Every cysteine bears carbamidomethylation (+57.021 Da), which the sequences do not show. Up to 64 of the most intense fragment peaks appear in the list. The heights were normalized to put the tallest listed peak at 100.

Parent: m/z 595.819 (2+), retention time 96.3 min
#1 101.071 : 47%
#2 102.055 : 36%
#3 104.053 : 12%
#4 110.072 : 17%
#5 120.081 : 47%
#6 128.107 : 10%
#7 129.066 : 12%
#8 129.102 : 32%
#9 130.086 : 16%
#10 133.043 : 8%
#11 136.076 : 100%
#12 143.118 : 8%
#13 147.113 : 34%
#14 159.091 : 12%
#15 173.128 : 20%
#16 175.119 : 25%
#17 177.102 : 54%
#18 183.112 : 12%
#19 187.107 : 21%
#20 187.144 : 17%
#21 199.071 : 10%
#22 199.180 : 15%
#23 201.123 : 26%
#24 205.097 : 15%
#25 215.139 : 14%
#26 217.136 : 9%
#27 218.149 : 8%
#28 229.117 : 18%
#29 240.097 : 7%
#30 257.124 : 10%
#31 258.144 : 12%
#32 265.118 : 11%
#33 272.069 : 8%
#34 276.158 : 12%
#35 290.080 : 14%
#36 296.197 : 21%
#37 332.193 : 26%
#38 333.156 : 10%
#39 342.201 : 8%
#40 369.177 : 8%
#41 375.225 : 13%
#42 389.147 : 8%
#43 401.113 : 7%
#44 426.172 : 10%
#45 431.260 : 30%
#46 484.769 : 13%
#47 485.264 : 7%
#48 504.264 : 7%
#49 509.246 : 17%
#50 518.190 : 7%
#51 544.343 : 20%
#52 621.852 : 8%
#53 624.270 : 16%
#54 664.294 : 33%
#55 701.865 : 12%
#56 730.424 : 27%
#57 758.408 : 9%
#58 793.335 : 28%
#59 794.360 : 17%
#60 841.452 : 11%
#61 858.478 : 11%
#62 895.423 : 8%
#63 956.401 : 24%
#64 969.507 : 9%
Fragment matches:
147.113 y1
218.149 y2
332.193 y3
431.260 y4
544.343 y5
730.424 y6
858.478 y7
205.097 b2
333.156 b3
129.102 y1-H2O
130.086 y1-NH3
201.123 y2-NH3
969.507 y8-NH3
485.264 y8-NH3^2
177.102 a2
101.071 imm Q
120.081 imm F
159.091 imm W
Plausible peptides: {"GFQQWLVNAK": "99%"}
Modified residues: none | Chemical formula: C56H83N15O14 | Monoisotopic mass: 1189.6244 Da | Share of listed intensity explained: 37% | Cleavages seen: 8 of 9 | From protein: Nesprin-1 (Syne1, Q6ZWR6) | Precursor neutral mass: 1189.623 Da | Stretches of unproven order: G1-F2

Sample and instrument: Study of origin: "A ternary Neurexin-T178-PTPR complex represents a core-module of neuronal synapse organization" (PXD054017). Species in the dataset: Mus musculus and Rattus norvegicus. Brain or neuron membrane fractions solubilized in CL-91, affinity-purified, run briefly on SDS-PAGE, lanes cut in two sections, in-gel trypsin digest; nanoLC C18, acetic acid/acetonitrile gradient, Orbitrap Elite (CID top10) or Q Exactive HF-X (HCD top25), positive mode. Sample conditions: material: brain membrane fraction; treatment: none (input membranes); method: Q Exactive HF-X, HCD top25. Proteolysis: trypsin. Peptide fragmentation: HCD.